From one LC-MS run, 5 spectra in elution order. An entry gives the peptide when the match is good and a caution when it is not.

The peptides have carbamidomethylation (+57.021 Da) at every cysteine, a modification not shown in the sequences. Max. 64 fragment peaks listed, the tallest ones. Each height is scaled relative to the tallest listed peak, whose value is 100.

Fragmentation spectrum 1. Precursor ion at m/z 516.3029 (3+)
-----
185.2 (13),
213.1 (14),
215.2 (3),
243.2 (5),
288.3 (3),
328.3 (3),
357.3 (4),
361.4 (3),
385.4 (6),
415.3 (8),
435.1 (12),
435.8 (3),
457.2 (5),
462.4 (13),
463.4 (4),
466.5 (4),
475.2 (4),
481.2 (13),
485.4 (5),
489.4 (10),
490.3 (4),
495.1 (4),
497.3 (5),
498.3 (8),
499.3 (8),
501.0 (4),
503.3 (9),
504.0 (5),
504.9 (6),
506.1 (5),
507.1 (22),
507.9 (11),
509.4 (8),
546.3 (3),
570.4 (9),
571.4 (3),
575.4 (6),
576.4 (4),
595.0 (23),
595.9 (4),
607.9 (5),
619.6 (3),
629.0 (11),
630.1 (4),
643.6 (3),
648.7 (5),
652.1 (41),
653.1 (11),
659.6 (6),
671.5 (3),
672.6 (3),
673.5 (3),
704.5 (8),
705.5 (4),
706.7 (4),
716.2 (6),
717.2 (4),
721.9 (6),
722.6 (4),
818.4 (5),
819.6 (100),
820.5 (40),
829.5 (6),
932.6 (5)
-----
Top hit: IHRLTPLGERQAR (prob. 75%) / something unlisted (prob. 25%)
Neutral mass: 1545.887 Da
Assigned peaks:
* 415.3 = y7 2+
* 503.3 = b4-NH3
* 509.4 = b9 2+
* 829.5 = y7

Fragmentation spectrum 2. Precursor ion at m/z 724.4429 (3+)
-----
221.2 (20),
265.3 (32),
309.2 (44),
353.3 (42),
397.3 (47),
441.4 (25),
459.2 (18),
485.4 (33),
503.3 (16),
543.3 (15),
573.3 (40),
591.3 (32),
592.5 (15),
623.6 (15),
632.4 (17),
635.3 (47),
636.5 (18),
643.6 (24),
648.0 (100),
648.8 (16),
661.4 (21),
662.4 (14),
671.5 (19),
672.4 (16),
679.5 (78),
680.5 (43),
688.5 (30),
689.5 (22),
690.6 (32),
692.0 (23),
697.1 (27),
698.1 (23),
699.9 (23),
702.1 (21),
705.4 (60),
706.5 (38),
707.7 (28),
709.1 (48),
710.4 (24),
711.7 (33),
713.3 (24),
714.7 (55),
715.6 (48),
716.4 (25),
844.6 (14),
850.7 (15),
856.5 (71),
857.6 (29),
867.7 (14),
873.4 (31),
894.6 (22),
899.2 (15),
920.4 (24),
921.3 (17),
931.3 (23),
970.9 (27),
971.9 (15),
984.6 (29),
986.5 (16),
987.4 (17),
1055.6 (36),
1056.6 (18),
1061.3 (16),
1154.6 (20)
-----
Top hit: no reliable match
Neutral mass: 2170.307 Da

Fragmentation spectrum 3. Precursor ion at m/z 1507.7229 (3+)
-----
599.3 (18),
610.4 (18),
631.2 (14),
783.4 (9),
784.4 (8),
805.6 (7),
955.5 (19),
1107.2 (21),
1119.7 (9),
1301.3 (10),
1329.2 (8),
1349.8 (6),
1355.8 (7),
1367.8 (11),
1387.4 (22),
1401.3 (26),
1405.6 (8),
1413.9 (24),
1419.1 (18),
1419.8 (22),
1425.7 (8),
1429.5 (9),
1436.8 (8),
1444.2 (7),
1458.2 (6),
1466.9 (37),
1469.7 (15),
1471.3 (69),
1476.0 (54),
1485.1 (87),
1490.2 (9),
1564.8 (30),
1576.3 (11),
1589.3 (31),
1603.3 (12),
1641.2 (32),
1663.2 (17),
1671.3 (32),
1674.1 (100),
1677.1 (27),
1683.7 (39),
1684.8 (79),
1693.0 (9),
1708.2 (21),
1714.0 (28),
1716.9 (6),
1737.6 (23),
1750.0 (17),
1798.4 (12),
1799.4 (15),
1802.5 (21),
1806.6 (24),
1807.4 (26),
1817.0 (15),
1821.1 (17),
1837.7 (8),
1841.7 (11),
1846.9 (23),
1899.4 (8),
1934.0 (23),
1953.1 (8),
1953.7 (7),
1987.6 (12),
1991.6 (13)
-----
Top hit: no reliable match
Neutral mass: 4520.147 Da

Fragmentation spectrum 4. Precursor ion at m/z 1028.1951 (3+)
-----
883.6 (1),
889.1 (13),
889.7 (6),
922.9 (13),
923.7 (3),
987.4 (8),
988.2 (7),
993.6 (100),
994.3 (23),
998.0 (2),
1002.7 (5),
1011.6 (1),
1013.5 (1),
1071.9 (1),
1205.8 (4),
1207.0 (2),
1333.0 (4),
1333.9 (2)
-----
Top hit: no peptide assigned
Neutral mass: 3081.563 Da

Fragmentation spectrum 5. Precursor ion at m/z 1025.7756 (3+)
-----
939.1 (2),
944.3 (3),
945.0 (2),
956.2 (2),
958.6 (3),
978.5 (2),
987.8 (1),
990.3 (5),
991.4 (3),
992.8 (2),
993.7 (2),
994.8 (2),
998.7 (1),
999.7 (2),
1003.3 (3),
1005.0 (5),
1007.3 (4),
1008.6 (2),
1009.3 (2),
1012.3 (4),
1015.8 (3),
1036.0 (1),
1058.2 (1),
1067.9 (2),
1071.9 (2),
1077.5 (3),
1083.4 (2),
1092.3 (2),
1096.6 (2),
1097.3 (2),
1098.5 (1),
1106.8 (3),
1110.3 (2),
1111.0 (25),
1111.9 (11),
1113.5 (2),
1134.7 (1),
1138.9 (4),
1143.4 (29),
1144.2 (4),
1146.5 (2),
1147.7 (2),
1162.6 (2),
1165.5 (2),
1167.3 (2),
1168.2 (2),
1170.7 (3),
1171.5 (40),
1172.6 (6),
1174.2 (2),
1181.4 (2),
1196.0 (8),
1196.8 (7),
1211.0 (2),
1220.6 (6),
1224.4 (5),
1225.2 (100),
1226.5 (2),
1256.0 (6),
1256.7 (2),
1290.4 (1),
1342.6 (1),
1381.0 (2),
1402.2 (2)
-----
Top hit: unidentified
Neutral mass: 3074.305 Da

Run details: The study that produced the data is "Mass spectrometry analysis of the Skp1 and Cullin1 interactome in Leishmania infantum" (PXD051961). In terms of species, the sample is from Leishmania infantum. Conditions of this sample: material: promastigote cells; genotype: parental Cas9 T7 (untagged control); treatment: anti-myc pull-down, no bait (control); extract: anti-myc immunoprecipitate, on-bead tryptic digest. The digest was prepared with trypsin. Instrument = LTQ Orbitrap Velos; fragmentation = CID. Expect fragment mass errors of up to 0.5 m/z.